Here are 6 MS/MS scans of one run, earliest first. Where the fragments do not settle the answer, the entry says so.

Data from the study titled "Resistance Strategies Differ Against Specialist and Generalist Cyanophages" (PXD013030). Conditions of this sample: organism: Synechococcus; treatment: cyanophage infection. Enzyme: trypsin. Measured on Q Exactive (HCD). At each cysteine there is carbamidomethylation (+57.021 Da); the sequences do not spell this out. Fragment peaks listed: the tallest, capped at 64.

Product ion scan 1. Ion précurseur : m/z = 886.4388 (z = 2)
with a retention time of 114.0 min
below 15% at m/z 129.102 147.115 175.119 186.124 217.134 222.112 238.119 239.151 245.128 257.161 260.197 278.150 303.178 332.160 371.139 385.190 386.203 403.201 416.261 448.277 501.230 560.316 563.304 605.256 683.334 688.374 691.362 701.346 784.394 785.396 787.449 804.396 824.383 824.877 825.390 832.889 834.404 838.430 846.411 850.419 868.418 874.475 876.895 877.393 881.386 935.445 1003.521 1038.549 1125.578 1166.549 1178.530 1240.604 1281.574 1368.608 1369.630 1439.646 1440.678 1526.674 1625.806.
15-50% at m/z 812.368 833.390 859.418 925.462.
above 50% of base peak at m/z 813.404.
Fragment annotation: nothing assigned
Best match: unassigned

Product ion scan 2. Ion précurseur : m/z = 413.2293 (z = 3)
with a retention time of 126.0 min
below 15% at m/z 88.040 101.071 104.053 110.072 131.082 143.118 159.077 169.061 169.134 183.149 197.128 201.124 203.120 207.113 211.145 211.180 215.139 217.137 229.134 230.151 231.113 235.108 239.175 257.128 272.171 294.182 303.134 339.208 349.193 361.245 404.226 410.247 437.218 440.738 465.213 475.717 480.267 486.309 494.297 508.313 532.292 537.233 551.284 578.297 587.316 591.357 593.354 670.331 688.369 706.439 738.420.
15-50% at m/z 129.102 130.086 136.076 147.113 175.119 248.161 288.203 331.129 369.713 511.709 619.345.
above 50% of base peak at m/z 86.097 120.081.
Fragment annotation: y1 at 175.12 | y2 at 272.17 | y4 at 480.27 | y5 at 593.35 | y6 at 706.44 | b2 at 159.08 | b10^2+ at 532.29 | a2 at 131.08 | parent^2+ at 619.35 | imm L/I at 86.10 | imm M at 104.05 | imm H at 110.07
Best match: ASMEILLAHPR (confidence 0.65); or something unlisted (confidence 0.35)

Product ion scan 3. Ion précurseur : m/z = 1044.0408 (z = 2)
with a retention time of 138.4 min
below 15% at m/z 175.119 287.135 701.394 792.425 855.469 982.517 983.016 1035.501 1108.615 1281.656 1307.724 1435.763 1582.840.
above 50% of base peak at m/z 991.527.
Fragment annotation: nothing assigned
Best match: unidentified

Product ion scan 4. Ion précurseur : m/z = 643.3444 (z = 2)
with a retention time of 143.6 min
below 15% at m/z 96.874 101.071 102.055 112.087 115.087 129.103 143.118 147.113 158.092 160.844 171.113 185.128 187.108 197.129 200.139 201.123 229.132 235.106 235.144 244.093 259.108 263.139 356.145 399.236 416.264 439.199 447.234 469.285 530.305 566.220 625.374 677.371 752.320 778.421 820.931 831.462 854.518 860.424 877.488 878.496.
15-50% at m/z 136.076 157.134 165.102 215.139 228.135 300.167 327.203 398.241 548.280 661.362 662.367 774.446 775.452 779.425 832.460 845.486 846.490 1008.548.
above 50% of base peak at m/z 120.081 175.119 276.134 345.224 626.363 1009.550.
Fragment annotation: nothing assigned
Best match: no peptide assigned
Seems to contain ions of: GDAYVTFGLGQR, 2+, precursor 642.32. Ions: y1 at 175.12 | b3 at 244.09 | y5 at 530.31 | y6 at 677.37 | y7 at 778.42 | y8 at 877.49

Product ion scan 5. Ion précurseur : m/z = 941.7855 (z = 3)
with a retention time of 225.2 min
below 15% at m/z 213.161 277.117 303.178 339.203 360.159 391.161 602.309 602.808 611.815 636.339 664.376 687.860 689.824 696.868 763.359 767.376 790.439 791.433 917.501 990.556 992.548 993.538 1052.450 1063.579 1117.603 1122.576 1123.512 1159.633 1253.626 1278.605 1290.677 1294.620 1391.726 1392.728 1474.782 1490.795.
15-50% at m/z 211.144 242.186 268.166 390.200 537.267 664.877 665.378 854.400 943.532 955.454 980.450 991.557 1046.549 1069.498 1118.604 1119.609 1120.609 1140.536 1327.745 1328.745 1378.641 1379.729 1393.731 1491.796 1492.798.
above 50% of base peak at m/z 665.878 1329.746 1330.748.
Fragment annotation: y4 at 390.20 | y5 at 537.27 | y6 at 636.34 | y7 at 767.38 | y8 at 854.40 | y9 at 955.45 | y10 at 1069.50 | y11 at 1140.54 | y12 at 1253.63 | b13 at 1294.62 | y11-17 at 1123.51
Best match: GMSAGYSGIKNDLFELANTSMVFGDAK (confidence 0.90)
Modifications: none
Calculated monoisotopic mass: 2822.3255 Da
Mass error: +3.2 ppm
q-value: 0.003

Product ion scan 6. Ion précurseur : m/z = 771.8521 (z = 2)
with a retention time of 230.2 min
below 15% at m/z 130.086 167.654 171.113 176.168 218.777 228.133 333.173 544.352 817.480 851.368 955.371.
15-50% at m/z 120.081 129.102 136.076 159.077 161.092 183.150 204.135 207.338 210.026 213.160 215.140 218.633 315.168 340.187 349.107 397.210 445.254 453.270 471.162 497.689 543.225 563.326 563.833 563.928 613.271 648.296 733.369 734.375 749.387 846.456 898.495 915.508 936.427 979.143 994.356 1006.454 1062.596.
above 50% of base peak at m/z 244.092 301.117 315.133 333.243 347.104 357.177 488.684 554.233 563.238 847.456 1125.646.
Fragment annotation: nothing assigned
Best match: no confident match